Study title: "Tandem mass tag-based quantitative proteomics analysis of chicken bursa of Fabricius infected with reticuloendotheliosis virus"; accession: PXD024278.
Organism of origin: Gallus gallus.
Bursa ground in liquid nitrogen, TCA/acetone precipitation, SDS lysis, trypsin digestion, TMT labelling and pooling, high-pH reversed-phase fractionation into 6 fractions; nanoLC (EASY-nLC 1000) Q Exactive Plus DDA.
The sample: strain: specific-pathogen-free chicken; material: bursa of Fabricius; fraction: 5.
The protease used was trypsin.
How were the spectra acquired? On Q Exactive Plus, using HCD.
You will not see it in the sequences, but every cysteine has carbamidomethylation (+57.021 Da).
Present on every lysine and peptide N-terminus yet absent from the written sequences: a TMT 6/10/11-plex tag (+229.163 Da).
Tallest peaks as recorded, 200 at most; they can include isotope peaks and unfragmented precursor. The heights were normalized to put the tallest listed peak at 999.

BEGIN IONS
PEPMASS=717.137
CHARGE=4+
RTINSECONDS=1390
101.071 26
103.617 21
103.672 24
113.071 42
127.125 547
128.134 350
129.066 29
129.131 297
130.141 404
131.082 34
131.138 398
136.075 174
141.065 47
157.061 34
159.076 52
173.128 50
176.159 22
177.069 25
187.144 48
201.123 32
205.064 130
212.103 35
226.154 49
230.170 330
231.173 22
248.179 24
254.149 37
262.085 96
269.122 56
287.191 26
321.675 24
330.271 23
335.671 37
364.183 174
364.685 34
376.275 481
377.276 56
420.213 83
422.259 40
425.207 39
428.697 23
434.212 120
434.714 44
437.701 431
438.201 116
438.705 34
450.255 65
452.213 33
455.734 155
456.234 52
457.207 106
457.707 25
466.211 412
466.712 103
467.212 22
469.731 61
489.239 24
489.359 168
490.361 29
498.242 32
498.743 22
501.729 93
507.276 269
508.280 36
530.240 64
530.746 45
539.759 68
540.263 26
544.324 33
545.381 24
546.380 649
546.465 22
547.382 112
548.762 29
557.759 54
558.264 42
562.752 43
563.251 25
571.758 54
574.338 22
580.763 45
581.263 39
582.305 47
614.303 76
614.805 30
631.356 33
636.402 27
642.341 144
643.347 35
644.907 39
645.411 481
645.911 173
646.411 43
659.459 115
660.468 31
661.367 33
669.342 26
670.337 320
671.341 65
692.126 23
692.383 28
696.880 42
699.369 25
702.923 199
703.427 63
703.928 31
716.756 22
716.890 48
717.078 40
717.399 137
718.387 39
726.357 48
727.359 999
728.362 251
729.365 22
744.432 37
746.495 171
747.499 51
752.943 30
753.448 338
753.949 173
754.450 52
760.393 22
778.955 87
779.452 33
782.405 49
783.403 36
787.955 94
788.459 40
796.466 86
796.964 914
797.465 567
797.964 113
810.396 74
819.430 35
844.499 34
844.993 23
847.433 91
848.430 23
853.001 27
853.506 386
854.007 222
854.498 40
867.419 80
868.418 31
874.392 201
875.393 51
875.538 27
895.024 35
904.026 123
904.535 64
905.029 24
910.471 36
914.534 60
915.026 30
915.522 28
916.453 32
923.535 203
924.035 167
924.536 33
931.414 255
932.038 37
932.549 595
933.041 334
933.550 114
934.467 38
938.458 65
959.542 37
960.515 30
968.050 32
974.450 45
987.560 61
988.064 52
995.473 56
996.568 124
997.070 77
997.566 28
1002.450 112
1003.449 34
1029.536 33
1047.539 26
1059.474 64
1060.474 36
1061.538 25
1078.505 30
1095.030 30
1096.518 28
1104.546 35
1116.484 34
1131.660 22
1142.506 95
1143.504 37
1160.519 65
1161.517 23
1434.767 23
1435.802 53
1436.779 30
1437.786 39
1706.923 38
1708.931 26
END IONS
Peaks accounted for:
- 376.275: y1 +K
- 489.359: y2 +I
- 546.380: y3 +G
- 659.459: y4 +L
- 746.495: y5 +S
- 875.538: y6 +E
- 645.411: y8²⁺ +KG
- 702.923: y9²⁺ +D
- 753.448: y10²⁺ +T
- 796.964: y11²⁺ +S
- 853.506: y12²⁺ +L
- 904.026: y13²⁺ +T
- 968.050: y15²⁺ +AG
- 996.568: y16²⁺ +G
- 287.191: b1 +G
- 450.255: b2 +Y
- 507.276: b3 +G
- 670.337: b4 +Y
- 727.359: b5 +G
- 874.392: b6 +M[+15.9949]
- 931.414: b7 +G
- 1002.450: b8 +A
- 1059.474: b9 +G
- 1160.519: b10 +T
- 636.402: y8-H2O²⁺
- 787.955: y11-H2O²⁺
- 844.499: y12-H2O²⁺
- 895.024: y13-H2O²⁺
- 923.535: y14-H2O²⁺
- 959.542: y15-NH3²⁺
- 987.560: y16-H2O²⁺
- 810.396: b6-CH4SO
- 867.419: b7-CH4SO
- 938.458: b8-CH4SO
- 995.473: b9-CH4SO
- 1096.518: b10-CH4SO
- 1142.506: b10-H2O
- 1095.030: b18-H2O²⁺
- 422.259: a2
- 642.341: a4
- 699.369: a5
- 974.450: a8
- 101.071: internal-GA-CO
- 129.066: internal-GA
- 131.082: internal-GT-CO
- 141.065: internal-GT-H2O
- 159.076: internal-GT
- 173.128: internal-LS-CO
- 177.069: internal-GM[+15.9949]-CO
- 201.123: internal-LS
- 205.064: internal-GM[+15.9949]
- 262.085: internal-GM[+15.9949]G
- 544.324: internal-KGE
- 574.338: internal-TDK
- 631.356: internal-TDKG
- 661.367: internal-STDK
- 136.075: Y immonium
- 230.170: intact tag
- 127.125: reporter ion
- 128.134: reporter ion
- 129.131: reporter ion
- 130.141: reporter ion
- 131.138: reporter ion
- 231.173: intact tag iso1
- 377.276: y1 iso1
- 490.361: y2 iso1
- 508.280: b3 iso1
- 547.382: y3 iso1
- 643.347: a4 iso1
- 645.911: y8²⁺ iso1
- 646.411: y8²⁺ iso2
- 660.468: y4 iso1
- 671.341: b4 iso1
- 703.427: y9²⁺ iso1
- 703.928: y9²⁺ iso2
- 728.362: b5 iso1
- 729.365: b5 iso2
- 747.499: y5 iso1
- 753.949: y10²⁺ iso1
- 754.450: y10²⁺ iso2
- 788.459: y11-H2O²⁺ iso1
- 797.465: y11²⁺ iso1
- 797.964: y11²⁺ iso2
- 844.993: y12-H2O²⁺ iso1
- 854.007: y12²⁺ iso1
- 868.418: b7-CH4SO iso1
- 875.393: b6 iso1
- 904.535: y13²⁺ iso1
- 905.029: y13²⁺ iso2
- 924.035: y14-H2O²⁺ iso1
- 924.536: y14-H2O²⁺ iso2
- 988.064: y16-H2O²⁺ iso1
- 997.070: y16²⁺ iso1
- 997.566: y16²⁺ iso2
- 1003.449: b8 iso1
- 1060.474: b9 iso1
- 1143.504: b10-H2O iso1
- 1161.517: b10 iso1
Candidate sequences:
#1 GYGYGM[+15.9949]GAGTLSTDKGESLGIK: confident, 99%
Chemical formula: C117[13C]12H208N27[15N]3O40S
Calculated monoisotopic mass: 2864.5198 Da
Intensity explained: 69%
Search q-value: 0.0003
Taxon: Gallus gallus